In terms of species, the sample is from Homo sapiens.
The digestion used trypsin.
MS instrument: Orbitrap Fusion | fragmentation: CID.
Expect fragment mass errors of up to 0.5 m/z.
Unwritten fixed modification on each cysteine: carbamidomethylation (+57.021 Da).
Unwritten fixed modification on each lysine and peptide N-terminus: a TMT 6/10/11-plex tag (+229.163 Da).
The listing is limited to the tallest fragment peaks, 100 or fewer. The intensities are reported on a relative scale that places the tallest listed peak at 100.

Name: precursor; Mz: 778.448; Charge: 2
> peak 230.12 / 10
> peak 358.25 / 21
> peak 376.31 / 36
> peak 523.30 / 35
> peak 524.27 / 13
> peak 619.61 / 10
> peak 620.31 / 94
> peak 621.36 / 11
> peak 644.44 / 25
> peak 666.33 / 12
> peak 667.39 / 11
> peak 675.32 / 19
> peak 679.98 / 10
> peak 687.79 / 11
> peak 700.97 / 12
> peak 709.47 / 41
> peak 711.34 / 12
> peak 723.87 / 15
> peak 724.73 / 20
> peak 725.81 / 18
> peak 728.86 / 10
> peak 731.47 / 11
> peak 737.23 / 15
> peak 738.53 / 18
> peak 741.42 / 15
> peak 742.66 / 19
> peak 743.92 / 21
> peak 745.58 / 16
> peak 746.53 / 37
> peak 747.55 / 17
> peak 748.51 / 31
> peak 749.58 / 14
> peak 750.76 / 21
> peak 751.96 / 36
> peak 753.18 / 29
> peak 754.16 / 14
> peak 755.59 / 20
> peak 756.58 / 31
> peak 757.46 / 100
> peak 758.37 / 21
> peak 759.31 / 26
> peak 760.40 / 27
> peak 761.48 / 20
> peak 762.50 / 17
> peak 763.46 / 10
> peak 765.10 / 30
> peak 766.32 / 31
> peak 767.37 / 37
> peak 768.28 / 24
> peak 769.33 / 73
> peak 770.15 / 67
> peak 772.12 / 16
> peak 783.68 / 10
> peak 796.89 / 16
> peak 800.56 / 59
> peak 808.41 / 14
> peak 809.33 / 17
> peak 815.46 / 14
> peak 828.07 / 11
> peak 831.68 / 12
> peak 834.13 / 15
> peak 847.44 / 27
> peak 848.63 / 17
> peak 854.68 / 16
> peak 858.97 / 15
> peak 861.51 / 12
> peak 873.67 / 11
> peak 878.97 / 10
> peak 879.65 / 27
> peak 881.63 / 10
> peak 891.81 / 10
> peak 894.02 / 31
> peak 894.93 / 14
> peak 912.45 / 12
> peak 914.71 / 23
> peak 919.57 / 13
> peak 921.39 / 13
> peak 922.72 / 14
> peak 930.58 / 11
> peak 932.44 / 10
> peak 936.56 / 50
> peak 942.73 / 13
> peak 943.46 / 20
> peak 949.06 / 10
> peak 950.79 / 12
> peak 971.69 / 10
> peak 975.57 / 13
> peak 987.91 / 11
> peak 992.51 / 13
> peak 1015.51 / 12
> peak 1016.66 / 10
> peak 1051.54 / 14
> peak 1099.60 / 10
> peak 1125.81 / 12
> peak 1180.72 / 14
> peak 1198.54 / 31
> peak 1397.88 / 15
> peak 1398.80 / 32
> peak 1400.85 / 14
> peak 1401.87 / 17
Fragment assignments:
m/z 376.31: y1
m/z 523.30: y2
m/z 709.47: y4
m/z 808.41: y5
m/z 936.56: y6
m/z 1051.54: y7
m/z 1198.54: y8
m/z 358.25: b1
m/z 620.31: b3
m/z 748.51: b4
m/z 847.44: b5
m/z 919.57: y6-NH3
m/z 1015.51: b7-H2O
m/z 1180.72: b8 or y8-H2O
m/z 769.33: prec-H2O++
m/z 524.27: y2 M+1
m/z 621.36: b3 M+1
m/z 749.58: b4 M+1
m/z 848.63: b5 M+1
Rank 1: QFDQVSVFK (prob. 0.99)
Modified residues: only the fixed ones
Elemental formula: C67[13C]8H116N14[15N]2O19
Monoisotopic mass: 1554.8812 Da
Share of listed intensity explained: 27%
Bonds covered: 7 of 8
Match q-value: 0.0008
Observed mass: 1554.881 Da
Residues the ladder does not order: S6-V7